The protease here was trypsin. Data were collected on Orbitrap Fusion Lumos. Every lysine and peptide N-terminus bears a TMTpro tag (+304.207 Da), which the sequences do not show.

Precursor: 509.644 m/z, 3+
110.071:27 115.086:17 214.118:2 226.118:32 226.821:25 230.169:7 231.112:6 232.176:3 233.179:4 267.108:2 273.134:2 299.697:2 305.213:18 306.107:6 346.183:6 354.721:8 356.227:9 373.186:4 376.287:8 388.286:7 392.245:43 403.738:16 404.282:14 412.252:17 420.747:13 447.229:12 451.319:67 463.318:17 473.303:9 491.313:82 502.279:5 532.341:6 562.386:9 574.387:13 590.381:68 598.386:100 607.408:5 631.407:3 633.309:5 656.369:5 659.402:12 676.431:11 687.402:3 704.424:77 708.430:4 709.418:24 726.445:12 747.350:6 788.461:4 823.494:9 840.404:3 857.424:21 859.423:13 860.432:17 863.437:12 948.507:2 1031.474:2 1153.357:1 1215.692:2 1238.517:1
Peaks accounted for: 451.319 y1; 598.386 y2; 299.697 y2++; 726.445 y3; 823.494 y4; 412.252 y4++; 392.245 b1; 491.313 b2; 590.381 b3; 704.424 b4; 708.430 y3-H2O; 709.418 y3-NH3; 403.738 y4-NH3++; 473.303 b2-H2O; 687.402 b4-NH3; 463.318 a2; 562.386 a3; 676.431 a4; 214.118 internal VN; 226.118 internal PQ; 373.186 internal PQF; 305.213 cleaved tag
Potential peptides:
1) SVVNPQFK 0.99
Mods: only the fixed ones
Molecular formula: C58[13C]14H117N13[15N]4O18
Monoisotopic mass: 1525.9114 Da
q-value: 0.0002
Observed mass: 1525.910 Da
Apparently also in the isolation window: VIGHEYFHNWTGNR, 4+, precursor 509.26. Ions: 346.183 y3; 447.229 y4; 574.387 b3; 633.309 y5; 747.350 y6; 1031.474 y8